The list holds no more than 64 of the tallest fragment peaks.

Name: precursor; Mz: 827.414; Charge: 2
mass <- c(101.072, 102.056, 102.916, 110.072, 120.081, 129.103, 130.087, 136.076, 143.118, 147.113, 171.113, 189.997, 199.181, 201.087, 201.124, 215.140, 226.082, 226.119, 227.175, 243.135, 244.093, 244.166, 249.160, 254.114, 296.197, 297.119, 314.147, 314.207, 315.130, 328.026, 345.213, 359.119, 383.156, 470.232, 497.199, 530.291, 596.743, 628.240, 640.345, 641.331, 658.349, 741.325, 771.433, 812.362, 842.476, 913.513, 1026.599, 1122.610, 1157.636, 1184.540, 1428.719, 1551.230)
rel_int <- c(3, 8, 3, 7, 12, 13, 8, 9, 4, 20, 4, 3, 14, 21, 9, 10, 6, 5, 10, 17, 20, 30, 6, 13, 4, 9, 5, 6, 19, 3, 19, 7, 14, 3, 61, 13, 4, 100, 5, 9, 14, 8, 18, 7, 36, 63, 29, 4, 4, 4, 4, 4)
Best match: [Gln->pyro-Glu]-QAAENMLAAIQGQTPK 50%; [Gln->pyro-Glu]-QAAENMIAAIQGQTPK 50%
Mass alone cannot separate the I and L versions.
Precursor neutral mass: 1652.813 Da
Peak identities (best match): {"101.072": "Imm-Q", "102.056": "Imm-E", "129.103": "y(1)-H2O", "130.087": "y(1)-NH3", "147.113": "y(1)", "201.087": "AE internal", "226.082": "EN-H2O internal", "226.119": "a(3)", "244.093": "EN internal", "244.166": "y(2)", "254.114": "b(3)", "297.119": "AEN-H2O internal", "314.147": "QGQ internal", "315.130": "AEN internal", "345.213": "y(3)", "383.156": "b(4)", "497.199": "b(5)", "530.291": "y(5)", "628.240": "b(6)", "640.345": "y(6)-H2O", "641.331": "y(6)-NH3", "658.349": "y(6)", "741.325": "b(7)", "771.433": "y(7)", "812.362": "b(8)", "842.476": "y(8)", "913.513": "y(9)", "1026.599": "y(10)", "1157.636": "y(11)"}

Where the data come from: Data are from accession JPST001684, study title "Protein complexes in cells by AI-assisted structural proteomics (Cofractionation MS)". Taxonomy: Bacillus subtilis subsp. subtilis str. 168. Conditions of this sample: strain: 168. Protease for the digest: trypsin. Run on Q Exactive.